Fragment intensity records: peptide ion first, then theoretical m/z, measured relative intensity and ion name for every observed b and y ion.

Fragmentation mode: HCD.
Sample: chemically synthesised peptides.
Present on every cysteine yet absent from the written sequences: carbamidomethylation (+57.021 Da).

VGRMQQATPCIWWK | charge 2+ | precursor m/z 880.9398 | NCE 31
147.113 231 [y1]
313.198 38 [b3]
333.192 769 [y2]
436.724 38 [b8²⁺]
444.239 38 [b4]
519.271 539 [y3]
565.266 269 [b10²⁺]
572.297 77 [b5]
621.808 192 [b11²⁺]
632.355 77 [y4]
700.356 115 [b6]
714.847 231 [b12²⁺]
771.393 154 [b7]
807.887 77 [b13²⁺]
872.441 1000 [b8]
889.439 423 [y6]
990.487 77 [y7]
1061.524 77 [y8]
1129.524 269 [b10]
1242.608 808 [b11]
1428.688 731 [b12]
1614.767 115 [b13]

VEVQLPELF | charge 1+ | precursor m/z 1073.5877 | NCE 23
229.118 20 [b2]
279.170 10 [y2]
328.187 20 [b3]
456.245 160 [b4]
505.266 1000 [y4]
569.329 840 [b5]
618.350 230 [y5]
666.382 30 [b6]
746.408 100 [y6]
795.425 130 [b7]
845.477 60 [y7]
908.509 490 [b8]

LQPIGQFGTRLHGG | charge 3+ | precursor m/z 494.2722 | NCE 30
242.150 330 [b2]
270.120 60 [y3]
422.725 20 [y8²⁺]
486.754 20 [y9²⁺]
515.265 280 [y10²⁺]
539.305 20 [y5]
571.807 150 [y11²⁺]
620.333 1000 [y12²⁺]
640.353 20 [y6]
697.374 120 [y7]
844.442 120 [y8]
972.501 20 [y9]
1029.522 220 [y10]
1142.607 30 [y11]

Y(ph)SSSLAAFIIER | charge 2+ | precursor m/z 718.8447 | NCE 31
175.119 150 [y1]
304.162 130 [y2]
331.069 250 [b2]
417.246 270 [y3]
418.101 90 [b3]
505.133 10 [b4]
530.330 270 [y4]
618.217 20 [b5]
677.398 430 [y5]
689.254 40 [b6]
748.435 620 [y6]
819.472 1000 [y7]
907.360 10 [b8]
932.556 340 [y8]
1019.588 270 [y9]
1106.620 220 [y10]
1193.652 30 [y11]

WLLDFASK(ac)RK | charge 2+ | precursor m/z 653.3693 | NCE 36
147.113 10 [y1]
300.171 370 [b2]
303.214 30 [y2]
316.198 20 [y5²⁺]
389.732 100 [y6²⁺]
413.255 30 [b3]
447.246 110 [y7²⁺]
473.319 50 [y3]
503.788 190 [y8²⁺]
528.282 30 [b4]
560.352 260 [y4]
631.389 290 [y5]
778.457 610 [y6]
893.484 630 [y7]
1006.568 1000 [y8]
1119.652 300 [y9]

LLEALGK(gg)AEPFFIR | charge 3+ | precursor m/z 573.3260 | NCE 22
175.119 20 [y1]
227.175 330 [b2]
288.203 20 [y2]
340.200 340 [y5²⁺]
356.218 80 [b3]
404.721 20 [y6²⁺]
420.253 20 [b7²⁺]
427.255 130 [b4]
435.271 40 [y3]
455.771 10 [b8²⁺]
520.293 140 [b9²⁺]
540.339 110 [b5]
561.309 40 [y8²⁺]
568.819 20 [b10²⁺]
582.340 30 [y4]
589.819 250 [y9²⁺]
597.361 20 [b6]
646.362 150 [y10²⁺]
679.393 580 [y5]
681.880 220 [y11²⁺]
746.401 1000 [y12²⁺]
802.943 200 [y13²⁺]
808.435 70 [y6]
839.499 20 [b7]
879.472 110 [y7]
910.536 30 [b8]
1039.578 110 [b9]
1178.632 10 [y9]

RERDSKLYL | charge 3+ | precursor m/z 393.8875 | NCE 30
132.102 410 [y1]
221.630 40 [b3²⁺]
279.143 310 [b4²⁺]
286.151 50 [b2]
295.165 200 [y2]
322.659 60 [b5²⁺]
386.707 1000 [b6²⁺]
442.252 30 [b3]
443.249 610 [b7²⁺]
447.756 10 [y7²⁺]
524.780 690 [b8²⁺]
557.279 60 [b4]
644.311 50 [b5]
772.406 40 [b6]
885.490 20 [b7]

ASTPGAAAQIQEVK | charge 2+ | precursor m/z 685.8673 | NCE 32
147.113 100 [y1]
159.076 20 [b2]
246.181 140 [y2]
375.224 60 [y3]
503.282 110 [y4]
556.309 1000 [y11²⁺]
606.833 110 [y12²⁺]
616.366 120 [y5]
744.425 120 [y6]
815.462 300 [y7]
868.452 20 [b10]
886.499 270 [y8]
957.536 210 [y9]
1014.558 330 [y10]
1111.611 430 [y11]
1212.658 10 [y12]

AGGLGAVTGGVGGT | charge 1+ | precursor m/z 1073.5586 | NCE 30
299.171 220 [b4]
356.193 430 [b5]
427.230 1000 [b6]
447.220 150 [y6]
526.298 530 [b7]
548.267 700 [y7]
627.346 330 [b8]
647.336 260 [y8]
684.367 130 [b9]
741.389 440 [b10]
775.394 90 [y10]
840.457 340 [b11]
954.500 110 [b13]

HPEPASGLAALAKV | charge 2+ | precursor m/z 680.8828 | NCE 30
235.119 1000 [b2]
246.181 710 [y2]
317.218 360 [y3]
364.162 220 [b3]
395.198 180 [b8²⁺]
430.302 120 [y4]
430.717 620 [b9²⁺]
466.235 440 [b10²⁺]
499.306 390 [y11²⁺]
501.340 90 [y5]
522.777 130 [b11²⁺]
558.296 70 [b12²⁺]
572.377 90 [y6]
612.353 520 [y13²⁺]
622.343 140 [b13²⁺]
676.305 40 [b7]
742.482 50 [y8]
789.389 150 [b8]
829.514 90 [y9]
860.426 200 [b9]
900.551 50 [y10]
931.463 670 [b10]
997.604 720 [y11]
1044.547 390 [b11]
1115.584 660 [b12]
1126.647 300 [y12]
1223.699 290 [y13]

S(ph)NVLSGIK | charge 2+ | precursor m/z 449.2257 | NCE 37
147.113 530 [y1]
260.197 140 [y2]
282.049 30 [b2]
317.218 240 [y3]
381.117 30 [b3]
404.250 1000 [y4]
517.334 800 [y5]
616.403 280 [y6]
730.446 50 [y7]

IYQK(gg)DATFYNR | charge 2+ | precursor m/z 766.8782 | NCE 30
175.119 100 [y1]
277.155 200 [b2]
289.162 170 [y2]
405.213 120 [b3]
452.225 280 [y3]
564.775 100 [y8²⁺]
599.294 350 [y4]
628.805 230 [y9²⁺]
647.351 70 [b4]
700.341 380 [y5]
710.336 450 [y10²⁺]
762.378 50 [b5]
771.378 520 [y6]
833.415 20 [b6]
886.405 1000 [y7]
934.463 20 [b7]
1081.531 30 [b8]
1128.543 730 [y8]
1244.595 20 [b9]
1256.602 380 [y9]
1419.665 50 [y10]

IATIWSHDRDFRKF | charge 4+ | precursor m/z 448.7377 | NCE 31
185.128 50 [b2]
286.176 10 [b3]
299.179 20 [y4²⁺]
434.743 50 [y6²⁺]
450.282 10 [y3]
465.230 40 [y10³⁺]
492.257 20 [y7²⁺]
502.925 80 [y11³⁺]
536.607 40 [y12³⁺]
560.286 50 [y13³⁺]
560.786 70 [y8²⁺]
597.351 90 [y4]
604.302 290 [y9²⁺]
671.831 10 [b11²⁺]
697.342 1000 [y10²⁺]
753.884 240 [y11²⁺]
804.408 40 [y12²⁺]